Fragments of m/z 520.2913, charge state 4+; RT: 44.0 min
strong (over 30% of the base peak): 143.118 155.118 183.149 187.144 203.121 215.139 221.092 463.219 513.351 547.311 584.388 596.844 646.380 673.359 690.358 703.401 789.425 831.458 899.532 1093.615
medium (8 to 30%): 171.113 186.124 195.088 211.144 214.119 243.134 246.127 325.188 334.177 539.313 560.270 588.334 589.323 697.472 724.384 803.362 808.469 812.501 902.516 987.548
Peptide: YGIEPINVVGHSDIAPLRK
Probability correct: 99%
Mods: none; Intensity explained: 74%; Cleavages seen: 13 of 18; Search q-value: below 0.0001; Organism: Photorhabdus laumondii; Observed mass: 2077.136 Da; Order not fixed by the main ion series: Y1-G2, G10-H11, P16-K19
Assignments:
int(GI-28): 143.118
int(GI): 171.113
int(PI-28): 183.149
int(NV-28): 186.124
int(GH): 195.088
int(PI): 211.144
int(NV): 214.119
int(IE-28): 215.139
b2: 221.092
int(IE): 243.134
int(PIN): 325.188
b3: 334.177
b4: 463.219
y4: 513.351
y15^3: 539.313
y10^2: 547.311
b5: 560.270
y5: 584.388
y11-17^2: 588.334
y11^2: 596.844
y12^2: 646.380
b6: 673.359
y6: 697.472
y13^2: 703.401
y15^2: 808.469
y7: 812.501
y8: 899.532
y10: 1093.615

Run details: Source species: Photorhabdus laumondii. Protease used: trypsin. The instrument in this experiment was Q Exactive.